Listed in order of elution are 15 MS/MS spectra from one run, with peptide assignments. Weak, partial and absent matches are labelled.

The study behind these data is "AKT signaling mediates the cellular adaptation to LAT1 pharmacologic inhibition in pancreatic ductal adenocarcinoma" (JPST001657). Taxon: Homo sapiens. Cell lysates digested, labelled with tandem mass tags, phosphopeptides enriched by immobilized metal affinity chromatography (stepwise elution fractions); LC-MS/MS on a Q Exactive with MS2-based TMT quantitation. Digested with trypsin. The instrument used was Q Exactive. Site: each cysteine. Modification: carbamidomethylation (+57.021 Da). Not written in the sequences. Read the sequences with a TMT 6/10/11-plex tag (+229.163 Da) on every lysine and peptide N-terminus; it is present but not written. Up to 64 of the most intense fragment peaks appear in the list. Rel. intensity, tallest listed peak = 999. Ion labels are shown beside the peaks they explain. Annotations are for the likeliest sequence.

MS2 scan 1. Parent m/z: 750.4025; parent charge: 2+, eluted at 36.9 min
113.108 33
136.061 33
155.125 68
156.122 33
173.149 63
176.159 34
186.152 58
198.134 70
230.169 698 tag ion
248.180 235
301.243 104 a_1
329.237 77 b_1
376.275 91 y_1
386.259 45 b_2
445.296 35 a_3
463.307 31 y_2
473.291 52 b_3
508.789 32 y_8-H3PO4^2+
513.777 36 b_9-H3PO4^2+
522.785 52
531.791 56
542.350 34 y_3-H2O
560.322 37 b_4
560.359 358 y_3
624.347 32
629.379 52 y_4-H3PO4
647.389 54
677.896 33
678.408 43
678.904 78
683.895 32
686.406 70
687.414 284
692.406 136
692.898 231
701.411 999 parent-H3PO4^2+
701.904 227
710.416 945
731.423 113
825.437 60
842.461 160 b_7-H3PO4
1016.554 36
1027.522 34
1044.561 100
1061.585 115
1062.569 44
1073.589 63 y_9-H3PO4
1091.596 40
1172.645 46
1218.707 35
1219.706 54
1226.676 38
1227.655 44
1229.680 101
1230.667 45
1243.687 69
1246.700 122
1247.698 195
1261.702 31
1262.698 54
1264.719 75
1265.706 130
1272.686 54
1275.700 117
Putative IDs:
* VGSSGRS(ph)PSK 95%
Source protein: Protein transport protein Sec61 subunit beta (SEC61B, P60468); Peptide ends: one end was not made by the enzyme

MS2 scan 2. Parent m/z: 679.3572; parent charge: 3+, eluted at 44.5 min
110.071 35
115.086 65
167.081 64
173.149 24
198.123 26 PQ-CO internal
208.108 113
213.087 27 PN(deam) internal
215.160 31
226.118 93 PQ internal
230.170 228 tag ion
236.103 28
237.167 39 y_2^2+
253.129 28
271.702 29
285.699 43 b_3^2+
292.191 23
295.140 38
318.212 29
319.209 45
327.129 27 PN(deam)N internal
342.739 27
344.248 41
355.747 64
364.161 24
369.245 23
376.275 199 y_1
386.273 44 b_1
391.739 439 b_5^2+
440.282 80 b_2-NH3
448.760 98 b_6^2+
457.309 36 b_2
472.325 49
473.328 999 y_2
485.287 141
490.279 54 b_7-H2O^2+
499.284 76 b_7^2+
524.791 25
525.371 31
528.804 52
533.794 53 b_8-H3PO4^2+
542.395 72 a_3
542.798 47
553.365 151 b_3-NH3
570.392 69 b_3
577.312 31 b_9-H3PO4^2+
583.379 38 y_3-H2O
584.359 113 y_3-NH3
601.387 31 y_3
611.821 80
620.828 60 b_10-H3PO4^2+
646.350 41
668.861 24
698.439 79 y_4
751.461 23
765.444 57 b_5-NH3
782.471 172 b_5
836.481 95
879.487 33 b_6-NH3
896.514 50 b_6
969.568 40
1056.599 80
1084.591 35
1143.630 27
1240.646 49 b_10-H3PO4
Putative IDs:
* RALPN(deam)NTS(ph)SSPQPK 80%

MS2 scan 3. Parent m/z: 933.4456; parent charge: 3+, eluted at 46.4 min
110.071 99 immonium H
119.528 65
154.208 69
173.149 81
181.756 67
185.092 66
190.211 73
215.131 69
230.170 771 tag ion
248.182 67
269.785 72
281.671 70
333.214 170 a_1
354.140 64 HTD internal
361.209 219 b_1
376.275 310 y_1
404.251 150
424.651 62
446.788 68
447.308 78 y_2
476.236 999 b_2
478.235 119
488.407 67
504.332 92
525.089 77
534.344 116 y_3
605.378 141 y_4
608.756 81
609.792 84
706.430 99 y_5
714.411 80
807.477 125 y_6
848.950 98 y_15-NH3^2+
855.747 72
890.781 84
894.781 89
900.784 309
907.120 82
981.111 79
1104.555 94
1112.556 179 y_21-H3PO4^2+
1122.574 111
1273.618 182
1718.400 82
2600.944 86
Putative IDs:
* MDPAS(ph)SGEGRPVSGHTDTTASAK isolated at M+1 40%
* MDPASS(ph)GEGRPVSGHTDTTASAK isolated at M+1 25%
* MDPASSGEGRPVS(ph)GHTDTTASAK isolated at M+1 10%
* MDPASSGEGRPVSGHT(ph)DTTASAK isolated at M+1 10%
The site of the modification is ambiguous.
Source protein: G protein-regulated inducer of neurite outgrowth 1 (GPRIN1, Q7Z2K8)

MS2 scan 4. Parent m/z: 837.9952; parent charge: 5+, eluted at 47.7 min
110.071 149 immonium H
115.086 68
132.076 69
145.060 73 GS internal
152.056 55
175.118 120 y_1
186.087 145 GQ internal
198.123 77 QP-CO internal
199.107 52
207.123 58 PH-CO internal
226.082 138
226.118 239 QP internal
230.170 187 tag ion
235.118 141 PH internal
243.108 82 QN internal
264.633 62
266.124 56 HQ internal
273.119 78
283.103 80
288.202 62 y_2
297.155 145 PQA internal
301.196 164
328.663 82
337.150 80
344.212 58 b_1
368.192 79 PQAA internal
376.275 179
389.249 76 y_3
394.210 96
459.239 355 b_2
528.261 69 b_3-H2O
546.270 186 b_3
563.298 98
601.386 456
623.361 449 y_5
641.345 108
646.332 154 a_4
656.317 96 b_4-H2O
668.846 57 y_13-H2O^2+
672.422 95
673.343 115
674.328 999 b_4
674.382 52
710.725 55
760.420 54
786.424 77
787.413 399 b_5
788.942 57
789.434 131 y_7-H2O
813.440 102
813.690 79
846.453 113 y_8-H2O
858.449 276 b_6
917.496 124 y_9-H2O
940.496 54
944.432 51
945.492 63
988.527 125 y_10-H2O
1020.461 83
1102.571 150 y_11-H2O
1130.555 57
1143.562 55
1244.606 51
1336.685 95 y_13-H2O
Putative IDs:
* NN(deam)SQIAS(ph)GQNQPQAAAGSHQLSM(ox)GQPHNAAGPSPHTLR 65%
* NNSQIASGQNQPQAAAGSHQLSM(ox)GQPHNAAGPS(ph)PHTLR isolated at M+1 20%
Source protein: Rho GTPase-activating protein 17 (ARHGAP17, Q68EM7)

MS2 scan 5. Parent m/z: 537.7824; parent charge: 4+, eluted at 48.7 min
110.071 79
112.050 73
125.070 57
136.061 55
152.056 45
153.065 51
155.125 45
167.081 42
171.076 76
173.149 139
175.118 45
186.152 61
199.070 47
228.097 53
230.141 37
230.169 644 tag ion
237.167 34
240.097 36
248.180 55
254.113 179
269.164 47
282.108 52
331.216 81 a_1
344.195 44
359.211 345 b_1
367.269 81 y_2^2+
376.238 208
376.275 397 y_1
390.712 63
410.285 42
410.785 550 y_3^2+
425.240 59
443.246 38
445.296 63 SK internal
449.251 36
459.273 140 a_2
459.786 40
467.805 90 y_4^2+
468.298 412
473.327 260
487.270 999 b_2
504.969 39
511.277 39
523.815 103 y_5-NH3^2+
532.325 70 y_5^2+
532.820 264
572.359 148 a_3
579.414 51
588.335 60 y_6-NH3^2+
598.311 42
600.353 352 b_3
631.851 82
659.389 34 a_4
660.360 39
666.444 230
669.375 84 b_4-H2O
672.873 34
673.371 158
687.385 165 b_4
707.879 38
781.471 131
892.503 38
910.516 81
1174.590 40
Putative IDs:
* EQLSTS(ph)EENSKK isolated at M+1 45%
* EQLST(ph)SEEN(deam)SKK 35%
* EQLST(ph)SEENSKK isolated at M+1 15%
Source protein: Alpha-S2-casein (CSN1S2, P02663)

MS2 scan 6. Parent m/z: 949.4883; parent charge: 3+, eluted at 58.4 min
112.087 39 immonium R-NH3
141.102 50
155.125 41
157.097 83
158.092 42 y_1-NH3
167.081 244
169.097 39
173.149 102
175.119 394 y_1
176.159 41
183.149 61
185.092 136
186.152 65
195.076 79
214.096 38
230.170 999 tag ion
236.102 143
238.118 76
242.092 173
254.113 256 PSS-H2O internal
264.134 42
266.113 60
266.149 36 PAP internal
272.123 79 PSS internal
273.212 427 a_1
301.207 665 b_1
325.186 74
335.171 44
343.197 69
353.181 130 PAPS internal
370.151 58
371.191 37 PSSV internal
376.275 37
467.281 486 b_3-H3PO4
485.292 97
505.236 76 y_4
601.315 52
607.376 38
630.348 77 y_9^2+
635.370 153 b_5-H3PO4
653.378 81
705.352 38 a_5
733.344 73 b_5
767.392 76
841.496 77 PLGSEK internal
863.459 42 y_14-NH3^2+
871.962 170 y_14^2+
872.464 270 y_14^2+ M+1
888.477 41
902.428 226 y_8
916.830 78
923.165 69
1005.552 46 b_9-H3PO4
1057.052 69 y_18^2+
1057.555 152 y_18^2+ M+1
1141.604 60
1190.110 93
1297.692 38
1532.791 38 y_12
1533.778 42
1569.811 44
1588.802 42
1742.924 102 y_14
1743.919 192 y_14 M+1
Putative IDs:
* APS(ph)PAPSSVPLGSEKPSNVSQDR isolated at M+1 80%

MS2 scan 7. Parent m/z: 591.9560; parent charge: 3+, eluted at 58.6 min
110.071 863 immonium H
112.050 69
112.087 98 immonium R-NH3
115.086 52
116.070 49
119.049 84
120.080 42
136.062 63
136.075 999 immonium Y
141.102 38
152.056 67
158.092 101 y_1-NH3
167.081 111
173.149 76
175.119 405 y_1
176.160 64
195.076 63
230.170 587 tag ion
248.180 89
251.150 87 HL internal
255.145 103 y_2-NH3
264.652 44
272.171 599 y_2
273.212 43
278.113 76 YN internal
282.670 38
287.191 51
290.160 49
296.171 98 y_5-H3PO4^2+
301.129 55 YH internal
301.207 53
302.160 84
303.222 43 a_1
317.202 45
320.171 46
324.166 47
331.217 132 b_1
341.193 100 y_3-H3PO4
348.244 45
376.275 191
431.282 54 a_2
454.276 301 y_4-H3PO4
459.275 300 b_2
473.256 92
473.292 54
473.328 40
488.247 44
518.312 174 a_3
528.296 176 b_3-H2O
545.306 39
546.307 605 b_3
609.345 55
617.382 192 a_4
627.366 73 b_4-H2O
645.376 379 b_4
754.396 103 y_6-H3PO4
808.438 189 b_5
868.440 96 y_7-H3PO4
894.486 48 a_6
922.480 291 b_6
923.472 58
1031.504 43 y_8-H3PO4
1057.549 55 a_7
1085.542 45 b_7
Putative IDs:
* TQSVYNYHLS(ph)PR 99%
Source protein: ETS domain-containing transcription factor ERF (ERF, P50548); Peptide ends: one end was not made by the enzyme

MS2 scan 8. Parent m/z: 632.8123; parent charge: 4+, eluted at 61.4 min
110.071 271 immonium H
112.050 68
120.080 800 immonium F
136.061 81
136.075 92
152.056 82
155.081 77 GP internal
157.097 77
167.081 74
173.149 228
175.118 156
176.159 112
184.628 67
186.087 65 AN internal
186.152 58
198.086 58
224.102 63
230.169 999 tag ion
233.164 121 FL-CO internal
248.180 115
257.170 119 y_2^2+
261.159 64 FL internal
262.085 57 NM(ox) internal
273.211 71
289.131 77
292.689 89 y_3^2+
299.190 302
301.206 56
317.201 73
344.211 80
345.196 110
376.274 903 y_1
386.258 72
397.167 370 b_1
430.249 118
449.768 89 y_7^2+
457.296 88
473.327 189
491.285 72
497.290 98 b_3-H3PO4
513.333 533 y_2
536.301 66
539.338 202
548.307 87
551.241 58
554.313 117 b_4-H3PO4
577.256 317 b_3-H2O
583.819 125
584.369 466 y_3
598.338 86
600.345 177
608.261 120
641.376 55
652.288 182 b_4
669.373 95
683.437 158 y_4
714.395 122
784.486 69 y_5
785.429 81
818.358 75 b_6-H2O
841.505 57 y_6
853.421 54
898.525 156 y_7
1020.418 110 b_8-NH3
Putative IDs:
* S(ph)PTGPSNSFLANM(ox)GGTVAHK isolated at M+1 95%
Source protein: Splicing factor 45 (RBM17, Q96I25)

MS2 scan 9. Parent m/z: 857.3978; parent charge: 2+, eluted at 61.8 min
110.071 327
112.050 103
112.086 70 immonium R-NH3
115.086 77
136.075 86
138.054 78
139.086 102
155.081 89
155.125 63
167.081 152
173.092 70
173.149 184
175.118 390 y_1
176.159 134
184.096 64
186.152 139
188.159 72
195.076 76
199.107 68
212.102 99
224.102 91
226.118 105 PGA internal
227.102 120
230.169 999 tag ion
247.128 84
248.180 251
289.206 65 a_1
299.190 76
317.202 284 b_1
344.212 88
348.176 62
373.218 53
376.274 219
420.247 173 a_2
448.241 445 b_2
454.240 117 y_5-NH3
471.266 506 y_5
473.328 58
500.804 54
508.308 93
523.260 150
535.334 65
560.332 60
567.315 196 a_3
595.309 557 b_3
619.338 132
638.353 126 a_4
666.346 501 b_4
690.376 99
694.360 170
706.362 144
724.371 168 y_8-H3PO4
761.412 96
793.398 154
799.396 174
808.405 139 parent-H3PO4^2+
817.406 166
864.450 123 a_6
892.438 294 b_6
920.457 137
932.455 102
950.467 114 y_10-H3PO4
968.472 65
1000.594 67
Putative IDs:
* SMFAPEPSS(ph)PGAAR 85%
* SMFAPEPS(ph)SPGAAR 15%
The site of the modification is ambiguous.
Source protein: GTP-binding protein 1 (GTPBP1, O00178); Peptide ends: one end was not made by the enzyme

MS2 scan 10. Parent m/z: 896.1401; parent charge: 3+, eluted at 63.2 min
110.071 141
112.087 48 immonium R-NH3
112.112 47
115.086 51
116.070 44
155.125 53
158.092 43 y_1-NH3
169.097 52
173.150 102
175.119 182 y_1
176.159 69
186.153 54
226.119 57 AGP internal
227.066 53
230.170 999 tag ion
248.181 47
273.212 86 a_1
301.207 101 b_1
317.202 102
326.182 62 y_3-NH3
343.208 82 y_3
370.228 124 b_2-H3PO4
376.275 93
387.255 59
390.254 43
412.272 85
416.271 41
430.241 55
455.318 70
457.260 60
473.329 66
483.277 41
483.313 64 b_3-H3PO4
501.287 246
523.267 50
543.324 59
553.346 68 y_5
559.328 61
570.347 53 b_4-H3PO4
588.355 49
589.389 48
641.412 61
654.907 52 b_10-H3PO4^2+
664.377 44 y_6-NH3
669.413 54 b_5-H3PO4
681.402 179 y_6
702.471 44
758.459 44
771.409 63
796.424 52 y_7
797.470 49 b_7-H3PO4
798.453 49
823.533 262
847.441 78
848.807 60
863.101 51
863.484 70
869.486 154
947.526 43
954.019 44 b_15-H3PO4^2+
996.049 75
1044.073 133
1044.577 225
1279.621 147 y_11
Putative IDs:
* AS(ph)LSVAGPGKPQEEDQPLPAR isolated at M+1 90%
* ASLS(ph)VAGPGKPQEEDQPLPAR isolated at M+1 5%
The site of the modification is ambiguous.
Source protein: Serine/threonine-protein kinase Nek4 (NEK4, P51957)

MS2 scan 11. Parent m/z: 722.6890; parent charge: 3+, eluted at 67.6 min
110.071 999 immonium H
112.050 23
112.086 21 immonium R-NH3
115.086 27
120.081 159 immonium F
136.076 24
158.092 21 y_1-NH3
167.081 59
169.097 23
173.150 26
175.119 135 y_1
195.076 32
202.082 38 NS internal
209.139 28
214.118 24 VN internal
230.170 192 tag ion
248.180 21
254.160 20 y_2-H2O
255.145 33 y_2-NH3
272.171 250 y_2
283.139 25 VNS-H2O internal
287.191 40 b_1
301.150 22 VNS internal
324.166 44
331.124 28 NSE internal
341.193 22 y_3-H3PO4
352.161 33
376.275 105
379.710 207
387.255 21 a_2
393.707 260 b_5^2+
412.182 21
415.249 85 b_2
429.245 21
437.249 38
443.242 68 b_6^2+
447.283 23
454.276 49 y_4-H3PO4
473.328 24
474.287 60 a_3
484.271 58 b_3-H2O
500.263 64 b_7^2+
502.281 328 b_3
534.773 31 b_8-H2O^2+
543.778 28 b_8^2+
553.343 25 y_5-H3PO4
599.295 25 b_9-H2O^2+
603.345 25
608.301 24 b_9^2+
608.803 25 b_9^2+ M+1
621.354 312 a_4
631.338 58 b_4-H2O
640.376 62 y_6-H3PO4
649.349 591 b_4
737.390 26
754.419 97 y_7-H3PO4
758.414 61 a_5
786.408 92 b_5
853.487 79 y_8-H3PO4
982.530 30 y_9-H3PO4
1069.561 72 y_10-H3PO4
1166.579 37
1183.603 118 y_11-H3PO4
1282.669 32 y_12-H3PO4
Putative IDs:
* GQSFHVNSEVNSVLS(ph)PR 99%
Source protein: Pumilio homolog 1 (PUM1, Q14671); Peptide ends: one end was not made by the enzyme

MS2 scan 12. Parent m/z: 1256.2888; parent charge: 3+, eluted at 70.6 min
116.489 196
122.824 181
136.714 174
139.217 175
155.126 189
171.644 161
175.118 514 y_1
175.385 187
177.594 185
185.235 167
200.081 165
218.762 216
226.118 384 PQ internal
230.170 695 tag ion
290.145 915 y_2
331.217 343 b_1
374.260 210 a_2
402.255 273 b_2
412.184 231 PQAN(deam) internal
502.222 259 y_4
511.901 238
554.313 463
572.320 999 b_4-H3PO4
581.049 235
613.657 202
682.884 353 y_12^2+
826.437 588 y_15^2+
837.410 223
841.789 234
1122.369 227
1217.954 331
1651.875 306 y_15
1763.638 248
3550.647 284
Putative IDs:
* TAS(ph)TPTPPQTGGGLEPQAN(deam)GETPQVAVIVRPDDR 55%

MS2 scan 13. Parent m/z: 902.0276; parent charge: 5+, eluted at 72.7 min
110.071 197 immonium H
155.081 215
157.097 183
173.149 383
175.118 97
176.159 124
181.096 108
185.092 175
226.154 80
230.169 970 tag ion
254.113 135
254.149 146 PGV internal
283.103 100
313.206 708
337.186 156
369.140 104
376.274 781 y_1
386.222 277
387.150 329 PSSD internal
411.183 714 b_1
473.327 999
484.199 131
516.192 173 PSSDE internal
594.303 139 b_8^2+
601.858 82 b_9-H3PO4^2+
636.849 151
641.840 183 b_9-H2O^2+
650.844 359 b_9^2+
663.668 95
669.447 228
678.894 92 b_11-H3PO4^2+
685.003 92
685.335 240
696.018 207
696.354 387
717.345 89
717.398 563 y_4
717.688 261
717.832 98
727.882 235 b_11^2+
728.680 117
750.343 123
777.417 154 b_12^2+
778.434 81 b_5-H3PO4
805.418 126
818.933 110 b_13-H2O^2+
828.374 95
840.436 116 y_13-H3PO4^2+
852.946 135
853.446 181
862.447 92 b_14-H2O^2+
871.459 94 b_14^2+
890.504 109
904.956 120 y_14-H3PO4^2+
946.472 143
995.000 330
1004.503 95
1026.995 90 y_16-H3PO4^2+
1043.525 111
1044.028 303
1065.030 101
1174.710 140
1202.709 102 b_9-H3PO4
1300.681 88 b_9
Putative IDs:
* T(ph)PPRDLPTIPGVTSPSSDEPPM(ox)EASQSHLRNS(ph)PEDK isolated at M+2 70%
* T(ph)PPRDLPTIPGVTSPSSDEPPM(ox)EASQS(ph)HLRNSPEDK isolated at M+2 10%
* T(ph)PPRDLPTIPGVTSPSSDEPPM(ox)EAS(ph)QSHLRNSPEDK isolated at M+2 5%
The site of the modification is ambiguous.
Source protein: Eukaryotic translation initiation factor 4E-binding protein 1 (EIF4EBP1, Q13541)

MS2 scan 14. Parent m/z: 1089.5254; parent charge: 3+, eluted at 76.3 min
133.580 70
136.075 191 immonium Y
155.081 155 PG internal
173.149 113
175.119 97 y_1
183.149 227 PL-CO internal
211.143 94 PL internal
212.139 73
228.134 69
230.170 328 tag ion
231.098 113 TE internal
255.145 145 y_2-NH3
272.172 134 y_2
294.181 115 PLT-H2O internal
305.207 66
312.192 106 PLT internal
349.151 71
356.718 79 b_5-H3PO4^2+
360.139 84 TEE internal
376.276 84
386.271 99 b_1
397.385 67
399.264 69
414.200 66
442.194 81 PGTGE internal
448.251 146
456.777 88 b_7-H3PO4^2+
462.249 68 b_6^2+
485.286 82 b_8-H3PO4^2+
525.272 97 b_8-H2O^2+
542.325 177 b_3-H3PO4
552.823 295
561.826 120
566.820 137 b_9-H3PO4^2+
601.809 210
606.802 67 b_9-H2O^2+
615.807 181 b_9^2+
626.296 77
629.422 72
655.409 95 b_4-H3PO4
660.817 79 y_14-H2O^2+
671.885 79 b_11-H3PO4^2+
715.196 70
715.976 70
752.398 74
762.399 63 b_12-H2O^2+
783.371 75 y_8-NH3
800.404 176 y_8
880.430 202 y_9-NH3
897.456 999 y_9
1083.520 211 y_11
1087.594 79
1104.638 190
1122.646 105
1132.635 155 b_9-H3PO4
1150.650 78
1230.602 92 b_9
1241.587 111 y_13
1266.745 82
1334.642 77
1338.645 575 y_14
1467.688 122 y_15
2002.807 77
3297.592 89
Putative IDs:
* RSS(ph)LGLSGYPLTEEEPGTGEPGPGGPYPR 55%
* RS(ph)SLGLSGYPLTEEEPGTGEPGPGGPYPR 40%
The site of the modification is ambiguous.
Source protein: EF-hand calcium-binding domain-containing protein 4B (CRACR2A, Q9BSW2)

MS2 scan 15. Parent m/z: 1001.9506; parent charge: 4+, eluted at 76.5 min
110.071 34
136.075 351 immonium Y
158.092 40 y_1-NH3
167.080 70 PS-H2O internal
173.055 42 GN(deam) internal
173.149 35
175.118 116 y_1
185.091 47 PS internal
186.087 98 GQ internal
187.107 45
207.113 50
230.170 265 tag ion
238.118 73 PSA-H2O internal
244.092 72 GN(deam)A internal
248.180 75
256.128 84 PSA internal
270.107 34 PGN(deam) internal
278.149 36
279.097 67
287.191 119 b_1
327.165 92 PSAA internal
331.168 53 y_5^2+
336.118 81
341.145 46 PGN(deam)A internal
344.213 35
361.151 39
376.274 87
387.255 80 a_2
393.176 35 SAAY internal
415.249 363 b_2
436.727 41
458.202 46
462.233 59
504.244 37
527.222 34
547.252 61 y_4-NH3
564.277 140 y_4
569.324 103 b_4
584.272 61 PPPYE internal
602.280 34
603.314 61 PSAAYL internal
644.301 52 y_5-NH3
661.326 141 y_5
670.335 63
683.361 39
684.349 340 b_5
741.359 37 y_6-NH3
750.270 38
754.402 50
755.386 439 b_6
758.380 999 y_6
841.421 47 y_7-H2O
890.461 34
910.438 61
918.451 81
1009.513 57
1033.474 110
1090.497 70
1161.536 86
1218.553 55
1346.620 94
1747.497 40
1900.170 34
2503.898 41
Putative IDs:
* GQPGN(deam)AY(ph)DGAGQPSAAYLSMSQGAVANANSTPPPYER 45%
* GQPGNAYDGAGQPSAAYLSMSQGAVANANST(ph)PPPYER isolated at M+1 30%